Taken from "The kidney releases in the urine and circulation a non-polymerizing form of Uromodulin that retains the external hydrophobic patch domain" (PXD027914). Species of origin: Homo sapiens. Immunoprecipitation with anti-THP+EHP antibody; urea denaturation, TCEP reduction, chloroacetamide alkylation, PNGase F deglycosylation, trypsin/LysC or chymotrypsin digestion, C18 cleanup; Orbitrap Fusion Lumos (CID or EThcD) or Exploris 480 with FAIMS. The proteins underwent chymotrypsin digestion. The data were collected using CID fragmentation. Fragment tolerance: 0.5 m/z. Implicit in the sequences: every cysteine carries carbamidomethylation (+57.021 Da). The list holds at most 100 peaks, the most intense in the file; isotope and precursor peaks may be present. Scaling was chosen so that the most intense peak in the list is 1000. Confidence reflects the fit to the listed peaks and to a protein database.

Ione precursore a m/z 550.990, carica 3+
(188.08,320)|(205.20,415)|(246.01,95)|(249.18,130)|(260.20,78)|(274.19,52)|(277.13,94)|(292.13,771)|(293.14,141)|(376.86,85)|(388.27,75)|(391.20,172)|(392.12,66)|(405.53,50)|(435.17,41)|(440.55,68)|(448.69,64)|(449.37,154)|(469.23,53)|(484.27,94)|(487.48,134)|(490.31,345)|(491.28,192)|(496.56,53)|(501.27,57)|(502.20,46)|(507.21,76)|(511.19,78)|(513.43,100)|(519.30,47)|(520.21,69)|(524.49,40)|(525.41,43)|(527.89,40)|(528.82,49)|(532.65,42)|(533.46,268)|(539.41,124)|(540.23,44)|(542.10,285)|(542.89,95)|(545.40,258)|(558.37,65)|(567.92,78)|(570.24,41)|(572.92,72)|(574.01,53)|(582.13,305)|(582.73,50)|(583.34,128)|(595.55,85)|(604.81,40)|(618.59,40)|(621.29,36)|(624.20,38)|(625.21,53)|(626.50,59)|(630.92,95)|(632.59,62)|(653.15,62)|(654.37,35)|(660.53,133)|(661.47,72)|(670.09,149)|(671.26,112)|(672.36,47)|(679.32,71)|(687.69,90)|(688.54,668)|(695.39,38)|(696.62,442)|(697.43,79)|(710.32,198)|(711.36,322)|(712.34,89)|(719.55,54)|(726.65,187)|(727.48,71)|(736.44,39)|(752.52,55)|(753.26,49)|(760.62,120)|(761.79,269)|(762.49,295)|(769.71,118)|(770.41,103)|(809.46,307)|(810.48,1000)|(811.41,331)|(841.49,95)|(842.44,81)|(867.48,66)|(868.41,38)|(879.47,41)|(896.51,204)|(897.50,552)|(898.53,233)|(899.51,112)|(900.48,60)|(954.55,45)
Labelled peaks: y2 (260.20), y8++ (376.86), y4 (388.27), y5 (487.48), y6 (558.37), b6 (570.24), y13++ (626.50), y14++ (670.09), y7 (695.39), b15++ (696.62), y15++ (726.65), y8 (752.52), b16++ (760.62), y16++ (761.79), y9 (867.48), y9 isotope (868.41)
Rank 1: KAISGLTIDGHAVGAKL, probability 99%
Modified residues: none | Intensity explained: 14% | Protein match: IgGFc-binding protein (FCGBP, Q9Y6R7) | Residues: 365-381 | Organism: Homo sapiens | Peptide ends: one end was not made by the enzyme | Residues the ladder does not order: G5-L6, T7-I8, G14-A15